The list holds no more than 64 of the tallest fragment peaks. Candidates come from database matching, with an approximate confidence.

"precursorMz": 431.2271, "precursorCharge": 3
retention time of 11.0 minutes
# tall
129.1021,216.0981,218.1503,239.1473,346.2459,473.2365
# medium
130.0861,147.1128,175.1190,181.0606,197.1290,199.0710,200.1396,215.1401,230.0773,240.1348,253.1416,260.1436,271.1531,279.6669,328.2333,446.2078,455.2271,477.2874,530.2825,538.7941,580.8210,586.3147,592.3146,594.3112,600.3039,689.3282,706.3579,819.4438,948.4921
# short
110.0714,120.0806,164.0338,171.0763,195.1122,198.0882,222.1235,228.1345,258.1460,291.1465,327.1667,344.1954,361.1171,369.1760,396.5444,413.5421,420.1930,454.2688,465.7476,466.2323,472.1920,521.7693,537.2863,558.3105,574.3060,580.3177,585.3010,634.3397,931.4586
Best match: SQKEINDMKAK - 0.99
Mods: none | Calculated monoisotopic mass: 1290.6602 Da | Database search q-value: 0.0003 | From protein: Cytoskeleton-associated protein 4 (CKAP4, Q07065) | Location: 262-272 | Neutral mass: 1290.659 Da
Matched peaks: y1-H2O+ 129.1021 | b4+ 473.2365 | y2+ 218.1503 | y4++ 239.1473 | b2+ 216.0981 | y3+ 346.2459 | int(KE-H2O) 240.1348 | y5+ 592.3146 | y9++ 538.7941 | y4+ 477.2874 | y1+ 147.1128 | y6+ 706.3579 | y1-NH3+ 130.0861 | y9-NH3++ 530.2825 | b5+ 586.3147 | y7+ 819.4438 | y6-NH3+ 689.3282 | y2-H2O+ 200.1396 | y8+ 948.4921 | y10-NH3++ 594.3112 | int(MK) 260.1436 | b4-H2O+ 455.2271 | b2-NH3+ 199.0710 | int(ND) 230.0773 | int(DMKA) 446.2078 | y3-H2O+ 328.2333 | int(IN) 228.1345 | int(NDM) 361.1171 | b3+ 344.1954 | y8-NH3+ 931.4586 | y5-H2O+ 574.3060 | int(KE) 258.1460 | y8-NH3++ 466.2323 | b2-H2O+ 198.0882 | b3-NH3+ 327.1667

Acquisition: The sample was sourced from Homo sapiens. The study asks which proteins bind the long noncoding RNA LINC01186 (SALIS), which promotes hepatocellular carcinoma. In vitro-transcribed full-length LINC01186 RNA and a control EGFP RNA were used to pull down proteins from HepG2 cell lysate, and the bound proteins were identified by LC-MS/MS. Experimental condition: strain: HepG2; material: cell lysate; extract: RNA pulldown, in-gel tryptic digest. The proteins underwent trypsin digestion. The spectra come from Orbitrap Fusion, and fragmentation was by HCD.